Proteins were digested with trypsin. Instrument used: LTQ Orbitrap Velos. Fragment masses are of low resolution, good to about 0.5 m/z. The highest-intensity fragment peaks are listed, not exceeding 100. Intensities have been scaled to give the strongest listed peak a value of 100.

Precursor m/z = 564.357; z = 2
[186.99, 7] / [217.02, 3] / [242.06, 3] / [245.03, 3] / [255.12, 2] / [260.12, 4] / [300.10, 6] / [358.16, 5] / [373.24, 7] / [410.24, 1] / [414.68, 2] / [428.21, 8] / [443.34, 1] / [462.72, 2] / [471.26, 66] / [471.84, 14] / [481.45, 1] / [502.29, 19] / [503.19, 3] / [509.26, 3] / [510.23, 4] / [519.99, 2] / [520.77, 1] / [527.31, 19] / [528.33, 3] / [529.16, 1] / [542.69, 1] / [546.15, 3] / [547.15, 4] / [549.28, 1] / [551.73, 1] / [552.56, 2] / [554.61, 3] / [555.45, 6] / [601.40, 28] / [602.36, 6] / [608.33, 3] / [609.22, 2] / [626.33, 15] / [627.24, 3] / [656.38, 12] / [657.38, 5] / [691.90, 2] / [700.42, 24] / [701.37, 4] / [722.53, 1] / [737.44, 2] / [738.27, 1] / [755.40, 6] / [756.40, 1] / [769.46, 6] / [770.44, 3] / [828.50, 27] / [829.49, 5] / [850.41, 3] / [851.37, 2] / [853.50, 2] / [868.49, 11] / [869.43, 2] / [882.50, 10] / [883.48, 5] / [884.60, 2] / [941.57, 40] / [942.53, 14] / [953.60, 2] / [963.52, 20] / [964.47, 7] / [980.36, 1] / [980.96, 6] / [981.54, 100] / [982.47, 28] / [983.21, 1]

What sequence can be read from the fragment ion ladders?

Precursor at m/z 564.357 and 2+, hence neutral mass 1126.699 Da.

y series from the C-terminal end, starting value H2O + H+ (19.018):
y2 260.12: +241.10 = possibly K/Q + L/I
y3 373.24: +113.12 = L/I
y4 502.29: +129.05 = E
y5 601.40: +99.11 = V
y6 700.42: +99.02 = V
y7 828.50: +128.08 = K/Q
y8 941.57: +113.07 = L/I
Spacing between the final y ion and MH+: 186.14 = possibly W, or A + D, or E + G, or S + V

b fragments, read from the N-terminus, starting with one proton (1.007):
b? 186.99: +185.98 = possibly W, or A + D, or E + G, or S + V
b? 300.10: +113.11 = L/I
b? 428.21: +128.11 = K/Q
b? 527.31: +99.10 = V
b? 626.33: +99.02 = V
b? 755.40: +129.07 = E
b? 868.49: +113.09 = L/I
b? 981.54: +113.05 = L/I
(MH+ - H2O) less the final b ion: 128.16 = K/Q

So far the sequence reads [185.98 Da]L(K/Q)VVELL(K/Q), with masses in place of the unread parts. Any L could be I.

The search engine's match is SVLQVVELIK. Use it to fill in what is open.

The gap of 185.98 is SV, calculated 186.100.
Its calculated mass is 1126.696 Da, and the precursor gives 1126.699.

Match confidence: 99%
Peak identities:
- 186.99: b2
- 242.06: y2-H2O
- 260.12: y2
- 300.10: b3
- 373.24: y3
- 428.21: b4
- 471.26: y8^2
- 502.29: y4
- 503.19: y4 13C
- 509.26: b5-H2O
- 510.23: b5-NH3
- 527.31: b5
- 528.33: b5 13C
- 555.45: parent-H2O^2
- 601.40: y5
- 602.36: y5 13C
- 608.33: b6-H2O
- 626.33: b6
- 627.24: b6 13C
- 700.42: y6
- 701.37: y6 13C
- 755.40: b7
- 756.40: b7 13C
- 828.50: y7
- 829.49: y7 13C
- 850.41: b8-H2O
- 868.49: b8
- 869.43: b8 13C
- 941.57: y8
- 942.53: y8 13C
- 963.52: b9-H2O
- 981.54: b9
- 982.47: b9 13C